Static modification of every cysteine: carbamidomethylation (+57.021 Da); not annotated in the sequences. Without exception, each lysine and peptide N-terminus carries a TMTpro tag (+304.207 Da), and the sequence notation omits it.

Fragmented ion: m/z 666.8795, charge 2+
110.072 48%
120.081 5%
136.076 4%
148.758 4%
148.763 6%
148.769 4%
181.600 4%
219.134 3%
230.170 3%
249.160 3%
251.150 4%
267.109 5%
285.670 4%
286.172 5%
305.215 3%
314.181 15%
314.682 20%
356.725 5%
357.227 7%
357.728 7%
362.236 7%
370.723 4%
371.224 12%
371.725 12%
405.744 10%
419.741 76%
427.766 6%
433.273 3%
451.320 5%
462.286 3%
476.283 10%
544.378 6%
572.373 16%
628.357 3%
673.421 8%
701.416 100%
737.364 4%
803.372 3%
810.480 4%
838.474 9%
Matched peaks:
ion	m/z
y2 +SL	219.134
b1 +G	362.236
b3 +PL	572.373
b4 +E	701.416
b5 +H	838.474
b5++	419.741
b6++ +L	476.283
a3	544.378
a4	673.421
a5	810.480
internal HL	251.150
internal EH	267.109
imm(H)	110.072
imm(Y)	136.076
intact tag	305.215
Best candidate: GPLEHLYSL, 95%
Mods: only the fixed ones
Molecular formula: C56[13C]7H98N12[15N]2O17
Calculated monoisotopic mass: 1331.7410 Da
Error: +2.6 ppm
Share of listed intensity explained: 66%
Cleavages seen: 6 of 8
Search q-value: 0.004
Source protein: Insulin-like growth factor-binding protein 2 (Igfbp2, P47877)
Location: 228-236
Order not fixed by the main ion series: P2-L3, S8-L9

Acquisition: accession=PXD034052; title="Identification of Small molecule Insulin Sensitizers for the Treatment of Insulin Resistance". The sample material stems from Mus musculus. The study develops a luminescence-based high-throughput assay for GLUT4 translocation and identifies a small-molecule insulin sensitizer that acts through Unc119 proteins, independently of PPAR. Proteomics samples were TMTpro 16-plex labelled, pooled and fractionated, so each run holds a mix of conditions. Recorded for this sample: multiplex: pooled TMTpro-16plex channels of mixed experimental conditions. Enzyme used for proteolysis: trypsin. Acquired on Orbitrap Eclipse with HCD.